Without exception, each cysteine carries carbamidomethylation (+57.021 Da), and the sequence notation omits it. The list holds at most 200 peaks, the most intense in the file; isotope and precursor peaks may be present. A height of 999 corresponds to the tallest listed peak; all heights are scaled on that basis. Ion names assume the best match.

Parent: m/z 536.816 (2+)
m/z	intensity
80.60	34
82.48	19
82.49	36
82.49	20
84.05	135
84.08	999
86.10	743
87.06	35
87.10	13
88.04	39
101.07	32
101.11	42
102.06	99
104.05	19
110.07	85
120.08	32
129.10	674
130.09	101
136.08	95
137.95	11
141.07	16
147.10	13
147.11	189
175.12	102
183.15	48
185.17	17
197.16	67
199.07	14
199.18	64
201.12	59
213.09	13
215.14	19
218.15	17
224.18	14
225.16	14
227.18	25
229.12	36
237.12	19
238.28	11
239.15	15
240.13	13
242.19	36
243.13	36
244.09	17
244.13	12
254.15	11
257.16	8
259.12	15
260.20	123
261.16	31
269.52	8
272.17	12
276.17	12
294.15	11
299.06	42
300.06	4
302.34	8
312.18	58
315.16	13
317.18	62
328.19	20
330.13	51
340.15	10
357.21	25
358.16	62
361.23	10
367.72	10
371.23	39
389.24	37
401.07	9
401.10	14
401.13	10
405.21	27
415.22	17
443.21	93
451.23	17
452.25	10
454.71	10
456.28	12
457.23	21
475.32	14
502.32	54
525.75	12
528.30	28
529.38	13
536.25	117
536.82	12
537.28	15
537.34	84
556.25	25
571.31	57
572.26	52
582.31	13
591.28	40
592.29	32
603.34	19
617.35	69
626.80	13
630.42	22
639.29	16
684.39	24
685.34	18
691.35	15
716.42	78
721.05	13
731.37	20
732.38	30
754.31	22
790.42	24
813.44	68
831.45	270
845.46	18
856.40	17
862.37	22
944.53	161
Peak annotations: 147.11 y1, 260.20 y2, 389.24 y3, 502.32 y4, 617.35 y5, 716.42 y6, 831.45 y7, 944.53 y8, 242.19 b2, 357.21 b3, 456.28 b4, 571.31 b5, 684.39 b6, 813.44 b7, 129.10 y1-H2O, 130.09 y1-NH3, 371.23 y3-H2O, 224.18 b2-H2O, 225.16 b2-NH3, 101.11 a1, 528.30 precursor-NH3 2+, 536.82 precursor 2+, 328.19 int LDV, 330.13 int DVD, 340.15 int DIE-H2O, 358.16 int DIE, 443.21 int LDVD, 457.23 int VDIE, 84.05 Imm-E-H2O, 84.08 Imm-K-NH3, 86.10 Imm-L/I, 88.04 Imm-D, 102.06 Imm-E, 87.10 Imm-L/I isotope
Likeliest peptide: KLDVDIELK
Estimated confidence: 99%
Mods: none
Elemental formula: C48H85N11O16
Calculated mass: 1071.6176 Da
Matched intensity: 67%
Cleavages seen: 8 of 8
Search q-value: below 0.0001
Organism: Schistosoma mansoni
Measured neutral mass: 1071.617 Da
Order not fixed by the main ion series: none

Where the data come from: The biological material was derived from Schistosoma mansoni. Recorded for this sample: material: esophageal fragment; time: adult, 45 days after mouse infection. The enzyme used for digestion was trypsin.